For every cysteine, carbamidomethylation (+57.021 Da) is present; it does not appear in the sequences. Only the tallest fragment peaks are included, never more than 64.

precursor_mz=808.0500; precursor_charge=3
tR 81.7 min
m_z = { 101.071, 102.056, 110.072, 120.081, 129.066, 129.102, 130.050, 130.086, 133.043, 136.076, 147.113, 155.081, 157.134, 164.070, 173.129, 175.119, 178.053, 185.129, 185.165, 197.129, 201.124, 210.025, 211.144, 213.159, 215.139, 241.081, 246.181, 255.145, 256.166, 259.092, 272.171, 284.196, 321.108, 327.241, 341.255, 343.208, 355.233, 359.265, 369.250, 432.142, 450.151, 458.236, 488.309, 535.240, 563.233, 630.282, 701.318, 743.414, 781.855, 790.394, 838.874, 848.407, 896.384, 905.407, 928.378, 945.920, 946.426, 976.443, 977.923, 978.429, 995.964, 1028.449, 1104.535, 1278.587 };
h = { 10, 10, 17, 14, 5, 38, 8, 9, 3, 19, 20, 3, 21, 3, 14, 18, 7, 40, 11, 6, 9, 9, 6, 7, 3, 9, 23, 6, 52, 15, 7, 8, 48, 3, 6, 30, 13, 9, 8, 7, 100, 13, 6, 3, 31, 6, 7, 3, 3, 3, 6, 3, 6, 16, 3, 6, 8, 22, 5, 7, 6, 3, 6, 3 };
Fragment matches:
175.119: y1 +R
272.171: y2 +P
343.208: y3 +A
458.236: y4 +D
630.282: y6 +GD
701.318: y7 +A
905.407: y9 +GF
976.443: y10 +A
1104.535: y11 +K
977.923: y19++
185.129: b2 +IA
256.166: b3 +A
369.250: b4 +L
255.145: y2-NH3
945.920: y19-CH4SO++
157.134: a2
341.255: a4
284.196: internal ALV
355.233: internal AALV
120.081: imm. F
133.043: imm. C(cam)
946.426: y19-CH4SO++ M+1
978.429: y19++ M+1
Best hit: IAALVIDNGSGM[Oxidation]CKAGFAGDDAPR
Estimated confidence: 0.90
PTMs: oxidation on M12
Molecular formula: C101H164N30O35S2
Error: -5.6 ppm
Explained intensity: 39%
Cleavages seen: 13 of 23
Source protein: Actin, cytoplasmic 2 (ACTG1, P63261)
Residues: 5-28
Species: Homo sapiens
Observed mass: 2421.128 Da

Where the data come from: The biological material was derived from Homo sapiens. Conditions of this sample: material: peripheral blood mononuclear cells; treatment: inflammatory stimulation plus dexamethasone; extract: cytoplasmic proteins. Which fragmentation method? HCD.